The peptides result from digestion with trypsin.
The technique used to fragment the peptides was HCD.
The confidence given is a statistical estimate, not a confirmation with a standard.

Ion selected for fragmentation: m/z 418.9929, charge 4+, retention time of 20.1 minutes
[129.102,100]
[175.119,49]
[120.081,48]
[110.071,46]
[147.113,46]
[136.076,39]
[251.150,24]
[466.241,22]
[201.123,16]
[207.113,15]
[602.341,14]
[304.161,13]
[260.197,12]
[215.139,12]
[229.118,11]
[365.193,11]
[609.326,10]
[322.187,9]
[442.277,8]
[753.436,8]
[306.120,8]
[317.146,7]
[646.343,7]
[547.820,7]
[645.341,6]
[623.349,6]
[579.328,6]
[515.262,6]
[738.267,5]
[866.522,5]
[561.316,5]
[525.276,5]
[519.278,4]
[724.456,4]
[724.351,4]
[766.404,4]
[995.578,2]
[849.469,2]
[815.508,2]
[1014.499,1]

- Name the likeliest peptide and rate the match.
  LHNTIVEINNHKLK - 0.99

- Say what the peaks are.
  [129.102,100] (y1-H2O+)
[175.119,49] (unknown)
[120.081,48] (unknown)
[110.071,46] (Imm-H)
[147.113,46] (y1+)
[136.076,39] (unknown)
[251.150,24] (b2+)
[466.241,22] (b4+)
[201.123,16] (unknown)
[207.113,15] (unknown)
[602.341,14] (unknown)
[304.161,13] (unknown)
[260.197,12] (y2+)
[215.139,12] (unknown)
[229.118,11] (unknown)
[365.193,11] (b3+)
[609.326,10] (unknown)
[322.187,9] (unknown)
[442.277,8] (unknown)
[753.436,8] (y6+)
[306.120,8] (unknown)
[317.146,7] (unknown)
[646.343,7] (unknown)
[547.820,7] (y9++)
[645.341,6] (unknown)
[623.349,6] (unknown)
[579.328,6] (b5+)
[515.262,6] (unknown)
[738.267,5] (unknown)
[866.522,5] (y7+)
[561.316,5] (b5-H2O+)
[525.276,5] (unknown)
[519.278,4] (unknown)
[724.456,4] (unknown)
[724.351,4] (unknown)
[766.404,4] (unknown)
[995.578,2] (unknown)
[849.469,2] (unknown)
[815.508,2] (unknown)
[1014.499,1] (unknown)